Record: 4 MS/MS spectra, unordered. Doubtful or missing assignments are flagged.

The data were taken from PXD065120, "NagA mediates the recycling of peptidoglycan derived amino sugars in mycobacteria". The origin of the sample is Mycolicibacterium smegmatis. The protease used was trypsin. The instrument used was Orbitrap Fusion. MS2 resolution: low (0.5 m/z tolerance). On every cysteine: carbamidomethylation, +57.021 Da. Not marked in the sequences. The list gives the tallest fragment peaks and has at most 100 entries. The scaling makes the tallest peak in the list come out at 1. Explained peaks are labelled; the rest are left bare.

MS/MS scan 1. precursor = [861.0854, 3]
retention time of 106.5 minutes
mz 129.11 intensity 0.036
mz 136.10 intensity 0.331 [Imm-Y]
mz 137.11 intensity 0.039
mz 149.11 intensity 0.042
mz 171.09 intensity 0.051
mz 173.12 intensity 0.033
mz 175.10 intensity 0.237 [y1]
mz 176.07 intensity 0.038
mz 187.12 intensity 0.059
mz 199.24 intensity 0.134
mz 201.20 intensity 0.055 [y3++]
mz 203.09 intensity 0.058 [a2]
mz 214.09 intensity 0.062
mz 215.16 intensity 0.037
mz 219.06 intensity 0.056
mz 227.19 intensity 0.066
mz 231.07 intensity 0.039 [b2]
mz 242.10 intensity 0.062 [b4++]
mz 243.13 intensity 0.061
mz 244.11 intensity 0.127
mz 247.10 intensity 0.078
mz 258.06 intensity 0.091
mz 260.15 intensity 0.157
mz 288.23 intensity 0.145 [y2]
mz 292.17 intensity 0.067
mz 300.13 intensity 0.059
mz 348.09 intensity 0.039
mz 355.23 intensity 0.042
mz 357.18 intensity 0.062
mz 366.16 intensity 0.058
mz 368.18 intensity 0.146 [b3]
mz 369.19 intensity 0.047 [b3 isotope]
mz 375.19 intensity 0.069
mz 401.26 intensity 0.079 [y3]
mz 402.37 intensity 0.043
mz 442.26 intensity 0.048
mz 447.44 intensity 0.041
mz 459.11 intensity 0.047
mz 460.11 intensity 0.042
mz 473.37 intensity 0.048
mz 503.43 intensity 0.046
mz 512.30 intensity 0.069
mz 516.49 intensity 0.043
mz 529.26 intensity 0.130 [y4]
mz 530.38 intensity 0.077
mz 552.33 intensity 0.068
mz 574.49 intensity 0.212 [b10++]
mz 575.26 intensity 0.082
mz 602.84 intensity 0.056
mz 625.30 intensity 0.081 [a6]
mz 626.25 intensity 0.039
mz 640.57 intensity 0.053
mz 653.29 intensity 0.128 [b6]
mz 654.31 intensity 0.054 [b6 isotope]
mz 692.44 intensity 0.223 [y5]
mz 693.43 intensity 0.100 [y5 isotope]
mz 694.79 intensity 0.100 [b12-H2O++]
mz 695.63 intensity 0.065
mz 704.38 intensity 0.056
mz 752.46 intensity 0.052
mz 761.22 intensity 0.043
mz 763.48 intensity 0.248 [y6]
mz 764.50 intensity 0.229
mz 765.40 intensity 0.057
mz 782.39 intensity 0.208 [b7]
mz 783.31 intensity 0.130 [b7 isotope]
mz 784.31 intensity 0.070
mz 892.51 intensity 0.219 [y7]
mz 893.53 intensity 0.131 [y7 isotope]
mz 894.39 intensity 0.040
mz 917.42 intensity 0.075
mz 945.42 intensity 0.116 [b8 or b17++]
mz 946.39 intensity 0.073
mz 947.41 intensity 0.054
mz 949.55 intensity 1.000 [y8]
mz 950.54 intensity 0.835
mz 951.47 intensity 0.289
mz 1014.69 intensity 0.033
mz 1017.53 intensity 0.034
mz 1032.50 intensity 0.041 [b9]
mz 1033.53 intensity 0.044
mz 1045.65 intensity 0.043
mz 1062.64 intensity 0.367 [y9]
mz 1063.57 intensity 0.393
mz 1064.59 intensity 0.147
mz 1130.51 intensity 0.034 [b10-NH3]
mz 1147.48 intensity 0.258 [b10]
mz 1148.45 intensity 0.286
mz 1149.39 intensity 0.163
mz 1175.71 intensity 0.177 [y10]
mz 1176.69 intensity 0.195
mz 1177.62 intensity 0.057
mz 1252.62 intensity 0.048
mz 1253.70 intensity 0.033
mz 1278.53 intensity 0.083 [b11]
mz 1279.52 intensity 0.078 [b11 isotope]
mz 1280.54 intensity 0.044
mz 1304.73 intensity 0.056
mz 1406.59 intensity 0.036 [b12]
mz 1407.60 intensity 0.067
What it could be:
* MVHN[Deamidated]GIEYSDMQLIGEAYQLLR [95%]
Bonds covered: 18 of 21
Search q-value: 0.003
Observed mass: 2580.234 Da

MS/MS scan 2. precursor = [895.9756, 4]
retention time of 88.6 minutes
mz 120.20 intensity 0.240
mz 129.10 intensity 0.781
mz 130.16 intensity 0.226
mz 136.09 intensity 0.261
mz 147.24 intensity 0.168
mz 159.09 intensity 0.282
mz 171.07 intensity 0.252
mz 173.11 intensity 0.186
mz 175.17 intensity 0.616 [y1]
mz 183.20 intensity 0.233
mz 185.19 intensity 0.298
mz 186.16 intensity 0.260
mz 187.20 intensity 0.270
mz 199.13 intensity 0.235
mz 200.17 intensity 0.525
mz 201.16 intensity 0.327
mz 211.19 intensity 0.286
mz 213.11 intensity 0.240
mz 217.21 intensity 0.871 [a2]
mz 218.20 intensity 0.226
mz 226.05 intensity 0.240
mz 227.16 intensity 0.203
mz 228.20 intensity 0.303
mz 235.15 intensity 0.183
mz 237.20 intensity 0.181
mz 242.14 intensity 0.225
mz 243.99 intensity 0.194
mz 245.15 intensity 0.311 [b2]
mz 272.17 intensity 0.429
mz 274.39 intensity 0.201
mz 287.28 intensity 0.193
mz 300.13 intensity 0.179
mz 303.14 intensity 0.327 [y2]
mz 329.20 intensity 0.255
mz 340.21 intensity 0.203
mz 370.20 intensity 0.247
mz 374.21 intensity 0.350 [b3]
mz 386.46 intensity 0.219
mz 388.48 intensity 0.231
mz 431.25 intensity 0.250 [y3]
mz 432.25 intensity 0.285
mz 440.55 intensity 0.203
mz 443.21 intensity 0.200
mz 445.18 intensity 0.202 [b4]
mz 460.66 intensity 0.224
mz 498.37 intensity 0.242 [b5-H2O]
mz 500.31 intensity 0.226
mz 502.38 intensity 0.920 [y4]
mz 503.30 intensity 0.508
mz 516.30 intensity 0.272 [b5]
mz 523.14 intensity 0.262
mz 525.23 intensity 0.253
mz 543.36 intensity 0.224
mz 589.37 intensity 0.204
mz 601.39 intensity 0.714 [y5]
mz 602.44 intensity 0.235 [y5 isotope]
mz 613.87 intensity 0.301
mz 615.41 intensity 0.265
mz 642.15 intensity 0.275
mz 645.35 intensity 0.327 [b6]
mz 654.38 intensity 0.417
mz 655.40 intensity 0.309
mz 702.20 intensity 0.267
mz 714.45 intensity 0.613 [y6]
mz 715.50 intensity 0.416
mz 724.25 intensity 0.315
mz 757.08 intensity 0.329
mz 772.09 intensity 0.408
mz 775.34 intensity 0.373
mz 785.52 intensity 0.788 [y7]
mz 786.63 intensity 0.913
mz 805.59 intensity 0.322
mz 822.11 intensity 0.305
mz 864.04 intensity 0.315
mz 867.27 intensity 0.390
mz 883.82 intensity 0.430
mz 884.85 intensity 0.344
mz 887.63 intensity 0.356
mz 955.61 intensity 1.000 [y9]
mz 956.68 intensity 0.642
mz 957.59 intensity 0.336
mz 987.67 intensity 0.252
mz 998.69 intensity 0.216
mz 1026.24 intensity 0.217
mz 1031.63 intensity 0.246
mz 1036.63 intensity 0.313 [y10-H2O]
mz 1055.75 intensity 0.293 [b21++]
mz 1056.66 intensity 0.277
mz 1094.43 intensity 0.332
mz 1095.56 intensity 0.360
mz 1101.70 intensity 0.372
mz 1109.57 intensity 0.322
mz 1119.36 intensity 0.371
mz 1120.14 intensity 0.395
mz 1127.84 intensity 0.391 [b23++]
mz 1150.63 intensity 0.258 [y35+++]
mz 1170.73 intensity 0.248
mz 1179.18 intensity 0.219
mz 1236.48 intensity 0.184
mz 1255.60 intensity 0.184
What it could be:
* MIEAAEVSGELKPGGTIVEPTSGNTGVGLALVAQQR as its M+1 isotope [98%]
Bonds covered: 16 of 35
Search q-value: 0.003
Observed mass: 3579.873 Da (M+1 peak)

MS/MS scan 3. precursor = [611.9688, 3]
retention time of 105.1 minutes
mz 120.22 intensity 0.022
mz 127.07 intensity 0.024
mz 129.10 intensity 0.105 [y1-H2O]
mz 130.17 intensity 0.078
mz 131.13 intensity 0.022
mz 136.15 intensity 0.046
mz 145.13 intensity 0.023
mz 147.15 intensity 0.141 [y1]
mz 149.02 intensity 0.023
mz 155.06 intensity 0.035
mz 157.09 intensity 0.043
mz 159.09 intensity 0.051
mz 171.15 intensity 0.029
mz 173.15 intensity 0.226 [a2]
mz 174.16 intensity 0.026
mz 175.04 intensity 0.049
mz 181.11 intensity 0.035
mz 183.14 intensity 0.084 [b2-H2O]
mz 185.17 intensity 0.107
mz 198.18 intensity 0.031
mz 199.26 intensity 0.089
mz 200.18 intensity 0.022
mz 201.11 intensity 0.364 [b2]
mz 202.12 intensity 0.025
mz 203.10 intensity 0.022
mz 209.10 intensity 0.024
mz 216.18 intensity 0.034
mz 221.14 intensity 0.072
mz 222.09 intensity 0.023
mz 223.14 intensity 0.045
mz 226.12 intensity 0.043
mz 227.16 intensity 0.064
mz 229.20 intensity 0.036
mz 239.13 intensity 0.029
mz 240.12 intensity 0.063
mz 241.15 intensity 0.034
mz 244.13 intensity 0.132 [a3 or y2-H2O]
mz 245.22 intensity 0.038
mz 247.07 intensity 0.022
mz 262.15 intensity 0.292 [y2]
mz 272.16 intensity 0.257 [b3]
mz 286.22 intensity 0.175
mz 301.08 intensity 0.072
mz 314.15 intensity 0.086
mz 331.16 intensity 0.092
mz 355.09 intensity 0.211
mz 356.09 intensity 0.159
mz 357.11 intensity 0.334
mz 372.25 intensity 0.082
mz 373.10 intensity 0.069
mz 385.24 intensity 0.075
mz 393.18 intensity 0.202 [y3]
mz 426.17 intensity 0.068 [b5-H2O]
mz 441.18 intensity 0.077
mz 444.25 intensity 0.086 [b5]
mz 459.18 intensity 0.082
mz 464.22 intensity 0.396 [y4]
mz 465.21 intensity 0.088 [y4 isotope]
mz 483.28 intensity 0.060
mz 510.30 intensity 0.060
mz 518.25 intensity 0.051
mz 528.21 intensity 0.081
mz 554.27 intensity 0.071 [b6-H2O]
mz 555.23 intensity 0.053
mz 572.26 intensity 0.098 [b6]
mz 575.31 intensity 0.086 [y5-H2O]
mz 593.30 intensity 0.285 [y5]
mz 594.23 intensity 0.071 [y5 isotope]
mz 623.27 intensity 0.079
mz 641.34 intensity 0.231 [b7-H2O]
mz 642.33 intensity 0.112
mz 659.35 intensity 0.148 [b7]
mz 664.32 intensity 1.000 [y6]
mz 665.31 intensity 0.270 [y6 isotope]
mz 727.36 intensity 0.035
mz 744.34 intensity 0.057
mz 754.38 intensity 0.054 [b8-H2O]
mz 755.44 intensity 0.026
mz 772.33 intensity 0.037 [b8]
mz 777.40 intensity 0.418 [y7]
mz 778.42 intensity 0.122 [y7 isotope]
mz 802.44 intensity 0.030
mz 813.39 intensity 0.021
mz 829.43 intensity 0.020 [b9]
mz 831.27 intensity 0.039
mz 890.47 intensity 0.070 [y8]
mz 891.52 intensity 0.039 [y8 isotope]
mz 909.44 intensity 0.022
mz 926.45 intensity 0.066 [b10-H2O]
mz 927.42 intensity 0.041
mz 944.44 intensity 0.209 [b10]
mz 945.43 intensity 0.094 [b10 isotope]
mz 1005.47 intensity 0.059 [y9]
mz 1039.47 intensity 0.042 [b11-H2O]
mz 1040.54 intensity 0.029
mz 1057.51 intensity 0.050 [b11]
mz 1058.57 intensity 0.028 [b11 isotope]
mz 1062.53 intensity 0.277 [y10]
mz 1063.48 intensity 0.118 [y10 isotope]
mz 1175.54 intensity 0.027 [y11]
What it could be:
* ISAGDQSIGDLIAEAMDK [99%]
Bonds covered: 15 of 17
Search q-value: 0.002
Observed mass: 1832.885 Da
Termini: one end was not made by the enzyme

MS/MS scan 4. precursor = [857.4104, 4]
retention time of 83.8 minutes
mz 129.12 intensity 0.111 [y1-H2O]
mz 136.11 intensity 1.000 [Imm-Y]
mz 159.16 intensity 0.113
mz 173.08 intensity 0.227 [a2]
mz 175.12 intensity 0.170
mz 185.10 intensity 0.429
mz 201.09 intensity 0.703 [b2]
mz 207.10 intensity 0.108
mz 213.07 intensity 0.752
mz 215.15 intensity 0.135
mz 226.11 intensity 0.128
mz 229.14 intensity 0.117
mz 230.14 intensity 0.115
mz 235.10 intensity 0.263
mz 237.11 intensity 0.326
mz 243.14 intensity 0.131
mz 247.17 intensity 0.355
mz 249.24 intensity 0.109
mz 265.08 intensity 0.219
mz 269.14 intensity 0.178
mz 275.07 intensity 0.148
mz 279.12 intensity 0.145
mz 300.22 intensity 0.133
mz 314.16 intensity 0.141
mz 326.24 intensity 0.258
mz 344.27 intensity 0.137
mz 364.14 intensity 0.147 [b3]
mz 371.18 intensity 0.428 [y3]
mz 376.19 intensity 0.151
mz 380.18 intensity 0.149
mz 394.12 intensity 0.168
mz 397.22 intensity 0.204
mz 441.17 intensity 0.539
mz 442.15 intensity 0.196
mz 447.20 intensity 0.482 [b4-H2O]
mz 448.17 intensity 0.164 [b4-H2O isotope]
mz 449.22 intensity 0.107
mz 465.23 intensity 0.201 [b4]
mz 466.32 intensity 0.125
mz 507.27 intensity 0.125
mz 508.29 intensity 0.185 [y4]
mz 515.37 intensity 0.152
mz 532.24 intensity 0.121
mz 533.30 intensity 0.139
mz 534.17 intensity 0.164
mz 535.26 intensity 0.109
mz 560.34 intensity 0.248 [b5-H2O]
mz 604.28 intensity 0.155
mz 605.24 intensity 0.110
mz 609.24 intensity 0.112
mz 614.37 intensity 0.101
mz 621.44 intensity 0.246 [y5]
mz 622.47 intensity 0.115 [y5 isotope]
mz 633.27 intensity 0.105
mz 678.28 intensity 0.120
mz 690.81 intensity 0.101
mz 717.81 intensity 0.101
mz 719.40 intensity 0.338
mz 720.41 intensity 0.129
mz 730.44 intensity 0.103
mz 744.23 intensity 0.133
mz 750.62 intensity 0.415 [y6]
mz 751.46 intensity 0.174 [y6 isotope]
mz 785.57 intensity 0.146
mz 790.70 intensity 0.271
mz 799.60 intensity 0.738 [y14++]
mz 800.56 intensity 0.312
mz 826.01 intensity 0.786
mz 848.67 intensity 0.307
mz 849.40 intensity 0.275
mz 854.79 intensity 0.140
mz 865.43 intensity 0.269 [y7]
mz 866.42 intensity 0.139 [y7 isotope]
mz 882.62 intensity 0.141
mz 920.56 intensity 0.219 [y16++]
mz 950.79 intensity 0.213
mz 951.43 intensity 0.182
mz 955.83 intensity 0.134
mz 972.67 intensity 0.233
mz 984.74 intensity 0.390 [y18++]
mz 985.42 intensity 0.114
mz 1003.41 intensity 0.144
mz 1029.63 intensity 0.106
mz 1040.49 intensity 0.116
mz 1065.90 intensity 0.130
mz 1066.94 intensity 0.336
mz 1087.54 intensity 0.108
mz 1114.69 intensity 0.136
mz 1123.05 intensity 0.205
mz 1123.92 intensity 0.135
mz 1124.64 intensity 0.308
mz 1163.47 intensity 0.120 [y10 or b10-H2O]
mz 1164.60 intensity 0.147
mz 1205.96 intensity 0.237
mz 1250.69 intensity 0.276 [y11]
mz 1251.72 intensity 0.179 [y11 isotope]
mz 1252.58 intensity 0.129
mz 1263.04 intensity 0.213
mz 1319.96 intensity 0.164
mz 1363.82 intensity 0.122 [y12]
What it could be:
* AEYTLPDLDYDYGALEPHISGQIN[Deamidated]ELHHSK [65%]
Observed mass: 3425.612 Da